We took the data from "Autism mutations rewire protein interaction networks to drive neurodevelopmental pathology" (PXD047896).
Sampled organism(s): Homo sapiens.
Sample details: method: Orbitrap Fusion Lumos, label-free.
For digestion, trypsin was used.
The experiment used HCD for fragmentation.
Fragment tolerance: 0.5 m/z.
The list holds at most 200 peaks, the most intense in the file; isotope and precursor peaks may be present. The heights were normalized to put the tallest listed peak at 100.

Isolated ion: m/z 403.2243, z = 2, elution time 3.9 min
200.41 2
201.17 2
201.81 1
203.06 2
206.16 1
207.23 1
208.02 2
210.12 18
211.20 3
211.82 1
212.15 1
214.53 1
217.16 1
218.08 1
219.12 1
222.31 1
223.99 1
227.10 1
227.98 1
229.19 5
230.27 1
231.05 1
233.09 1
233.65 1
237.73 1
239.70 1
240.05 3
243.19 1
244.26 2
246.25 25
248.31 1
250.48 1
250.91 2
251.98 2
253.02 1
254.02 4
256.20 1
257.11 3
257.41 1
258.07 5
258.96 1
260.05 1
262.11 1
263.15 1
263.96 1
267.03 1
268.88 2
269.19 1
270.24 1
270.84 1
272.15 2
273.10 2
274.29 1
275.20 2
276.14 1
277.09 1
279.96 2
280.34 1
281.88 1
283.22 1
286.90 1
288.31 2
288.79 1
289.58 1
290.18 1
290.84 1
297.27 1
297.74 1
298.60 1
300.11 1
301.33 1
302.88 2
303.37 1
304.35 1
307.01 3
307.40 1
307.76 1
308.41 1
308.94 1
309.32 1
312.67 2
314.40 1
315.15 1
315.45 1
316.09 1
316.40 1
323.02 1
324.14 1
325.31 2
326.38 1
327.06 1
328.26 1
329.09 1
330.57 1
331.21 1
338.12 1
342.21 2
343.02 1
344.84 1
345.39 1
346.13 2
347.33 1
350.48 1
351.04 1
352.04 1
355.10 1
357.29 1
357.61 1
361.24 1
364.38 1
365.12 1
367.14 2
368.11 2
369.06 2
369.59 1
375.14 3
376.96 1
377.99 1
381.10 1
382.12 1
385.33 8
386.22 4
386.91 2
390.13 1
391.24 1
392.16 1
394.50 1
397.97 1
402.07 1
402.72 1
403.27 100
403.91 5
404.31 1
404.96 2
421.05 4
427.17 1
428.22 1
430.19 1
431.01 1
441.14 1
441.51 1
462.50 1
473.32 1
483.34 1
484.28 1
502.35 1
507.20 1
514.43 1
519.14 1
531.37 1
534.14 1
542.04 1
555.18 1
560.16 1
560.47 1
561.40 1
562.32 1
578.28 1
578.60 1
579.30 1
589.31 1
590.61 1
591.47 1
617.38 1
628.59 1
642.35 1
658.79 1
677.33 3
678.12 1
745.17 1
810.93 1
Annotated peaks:
246.25,y2 +VK
375.14,y3 +E
677.33,y6 +QSS
257.11,b2 +KQ
560.16,b5 +SSE
240.05,b2-NH3
Best match: KQSSEVK (80%); or KVSTDQK (10%)
Precursor neutral mass: 804.434 Da